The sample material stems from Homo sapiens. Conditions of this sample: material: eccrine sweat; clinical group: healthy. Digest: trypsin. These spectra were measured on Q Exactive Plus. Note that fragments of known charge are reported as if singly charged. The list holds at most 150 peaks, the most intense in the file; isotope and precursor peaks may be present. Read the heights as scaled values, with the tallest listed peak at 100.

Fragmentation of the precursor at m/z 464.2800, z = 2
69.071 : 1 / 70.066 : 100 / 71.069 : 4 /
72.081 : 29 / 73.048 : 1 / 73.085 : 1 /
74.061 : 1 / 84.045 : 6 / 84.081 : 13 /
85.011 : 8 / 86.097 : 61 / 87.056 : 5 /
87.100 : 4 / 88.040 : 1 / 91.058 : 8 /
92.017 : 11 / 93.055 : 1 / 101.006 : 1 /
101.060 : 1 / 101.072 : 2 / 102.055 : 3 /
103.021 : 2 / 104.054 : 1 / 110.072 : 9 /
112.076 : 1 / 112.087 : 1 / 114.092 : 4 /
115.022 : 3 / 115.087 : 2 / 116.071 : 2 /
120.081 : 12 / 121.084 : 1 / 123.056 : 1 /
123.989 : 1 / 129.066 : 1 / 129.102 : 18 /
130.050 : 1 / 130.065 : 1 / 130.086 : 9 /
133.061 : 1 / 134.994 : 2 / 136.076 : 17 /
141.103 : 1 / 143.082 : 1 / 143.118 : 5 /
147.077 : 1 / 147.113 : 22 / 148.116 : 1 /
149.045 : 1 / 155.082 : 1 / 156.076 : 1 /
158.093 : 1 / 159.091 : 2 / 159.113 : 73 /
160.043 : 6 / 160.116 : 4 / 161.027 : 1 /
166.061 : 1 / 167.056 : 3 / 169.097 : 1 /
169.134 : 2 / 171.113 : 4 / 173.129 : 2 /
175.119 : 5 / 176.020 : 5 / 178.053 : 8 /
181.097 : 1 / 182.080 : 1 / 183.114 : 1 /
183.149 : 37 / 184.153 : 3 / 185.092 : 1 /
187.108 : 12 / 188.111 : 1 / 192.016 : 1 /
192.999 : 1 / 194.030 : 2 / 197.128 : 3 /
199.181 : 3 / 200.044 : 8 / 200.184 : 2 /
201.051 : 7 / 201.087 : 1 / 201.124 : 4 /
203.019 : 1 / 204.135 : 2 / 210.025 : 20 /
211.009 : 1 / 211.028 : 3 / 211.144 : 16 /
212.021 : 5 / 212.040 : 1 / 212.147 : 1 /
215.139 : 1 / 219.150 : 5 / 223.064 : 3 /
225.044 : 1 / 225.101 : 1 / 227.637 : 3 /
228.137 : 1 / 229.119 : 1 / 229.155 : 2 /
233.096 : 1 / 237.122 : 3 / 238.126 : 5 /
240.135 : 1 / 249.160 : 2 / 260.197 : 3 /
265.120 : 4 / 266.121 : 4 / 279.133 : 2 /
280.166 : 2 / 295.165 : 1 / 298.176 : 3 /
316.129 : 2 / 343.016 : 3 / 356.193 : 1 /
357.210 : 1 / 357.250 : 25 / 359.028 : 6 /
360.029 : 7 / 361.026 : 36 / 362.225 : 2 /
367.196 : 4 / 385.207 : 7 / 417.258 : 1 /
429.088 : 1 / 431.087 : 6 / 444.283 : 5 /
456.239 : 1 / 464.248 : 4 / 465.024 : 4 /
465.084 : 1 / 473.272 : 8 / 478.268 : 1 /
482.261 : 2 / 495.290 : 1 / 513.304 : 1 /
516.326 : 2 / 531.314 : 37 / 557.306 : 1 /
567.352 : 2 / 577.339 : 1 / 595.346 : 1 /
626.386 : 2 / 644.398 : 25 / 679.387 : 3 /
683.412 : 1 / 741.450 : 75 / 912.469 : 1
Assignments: y(1) +K (147.11) | y(2) +L (260.20) | y(3) +P (357.25) | y(4) +S (444.28) | y(5) +S (531.31) | y(6) +L (644.40) | y(7) +P (741.45) | b(2) +SV (187.11) | y(1)-18 (129.10) | y(1)-17 (130.09) | y(5)-18 (513.30) | y(6)-18 (626.39) | y(7)-18^2 (362.23) | b(2)-18 (169.10) | a(2) (159.11) | int VP-28 (169.13) | int LS-28 (173.13) | int LS-18 (183.11) | int PL-28 (183.15) | int SP (185.09) | int VP (197.13) | int LS (201.12) | int PL (211.14) | int PLS-18 (280.17) | int PLS (298.18) | int PLSS (385.21) | int PLSSP (482.26) | int PLSSPL (595.35) | imm. P (70.07) | imm. V (72.08) | imm. K-17 (84.08) | imm. L/I (86.10) | imm. P+i (71.07) | imm. V+i (73.09) | imm. L/I+i (87.10) | y(1)+i (148.12) | a(2)+i (160.12) | int PL-28+i (184.15) | b(2)+i (188.11) | int PL+i (212.15)
Ranking:
- SVPLSSPLK	99%
Modified residues: none
Molecular formula: C42H74N10O13
Cleavages seen: 7 of 8
Source protein: Ganglioside GM2 activator (GM2A, P17900)
Taxon: Homo sapiens
Observed mass: 926.545 Da
Peptide ends: one end was not made by the enzyme
Order taken from the database: S1-V2